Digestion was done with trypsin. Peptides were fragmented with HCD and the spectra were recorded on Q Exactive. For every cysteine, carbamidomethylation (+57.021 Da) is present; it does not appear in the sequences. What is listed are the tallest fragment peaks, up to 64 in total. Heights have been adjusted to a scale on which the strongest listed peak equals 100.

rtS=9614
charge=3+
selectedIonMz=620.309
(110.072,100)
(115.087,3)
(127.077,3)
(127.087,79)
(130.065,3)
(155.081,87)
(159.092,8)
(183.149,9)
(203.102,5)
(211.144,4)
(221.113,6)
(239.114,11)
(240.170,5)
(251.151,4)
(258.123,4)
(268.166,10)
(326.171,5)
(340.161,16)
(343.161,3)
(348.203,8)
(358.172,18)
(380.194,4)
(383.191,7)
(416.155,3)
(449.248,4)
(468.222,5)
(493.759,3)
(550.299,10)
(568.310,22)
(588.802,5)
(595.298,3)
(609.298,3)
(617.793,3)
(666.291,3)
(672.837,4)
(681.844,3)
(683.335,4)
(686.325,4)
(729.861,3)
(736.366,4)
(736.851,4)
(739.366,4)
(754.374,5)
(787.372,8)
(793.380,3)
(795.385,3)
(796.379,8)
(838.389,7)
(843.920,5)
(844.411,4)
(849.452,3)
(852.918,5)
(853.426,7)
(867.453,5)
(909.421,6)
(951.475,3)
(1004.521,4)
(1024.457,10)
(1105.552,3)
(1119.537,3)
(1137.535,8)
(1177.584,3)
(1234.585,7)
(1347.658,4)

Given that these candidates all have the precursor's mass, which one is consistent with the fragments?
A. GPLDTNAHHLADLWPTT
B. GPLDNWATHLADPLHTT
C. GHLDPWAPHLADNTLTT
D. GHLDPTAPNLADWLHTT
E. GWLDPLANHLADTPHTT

B, GPLDNWATHLADPLHTT. b and y ions matched to peaks: 6 for A, 15 for B, 1 for C, 2 for D and 3 for E.

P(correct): 0.99
Fragment assignments: y2+ = 221.113, y3+ = 358.172, y5+ = 568.310, y6+ = 683.335, y7+ = 754.374, y8+ = 867.453, y9+ = 1004.521, y12++ = 681.844, y14++ = 796.379, y15++ = 852.918, b2+ = 155.081, b3+ = 268.166, b4+ = 383.191, b10+ = 1105.552, b11++ = 588.802, y2-H2O+ = 203.102, y3-H2O+ = 340.161, y5-H2O+ = 550.299, y7-H2O+ = 736.366, y8-H2O+ = 849.452, y9-H2O++ = 493.759, y12-H2O++ = 672.837, y13-H2O++ = 729.861, y14-H2O++ = 787.372, y15-H2O++ = 843.920, y15-NH3++ = 844.411, b6-NH3+ = 666.291, b13-NH3++ = 686.325, a2+ = 127.087, a3+ = 240.170, int(PL-CO) = 183.149, int(PL) = 211.144, int(TH) = 239.114, int(HL) = 251.151, int(WA) = 258.123, int(PLD) = 326.171, int(LDN) = 343.161, int(PLH) = 348.203, int(DNW) = 416.155, int(PLHT) = 449.248, immonium H = 110.072, immonium W = 159.092, y15++ M+1 = 853.426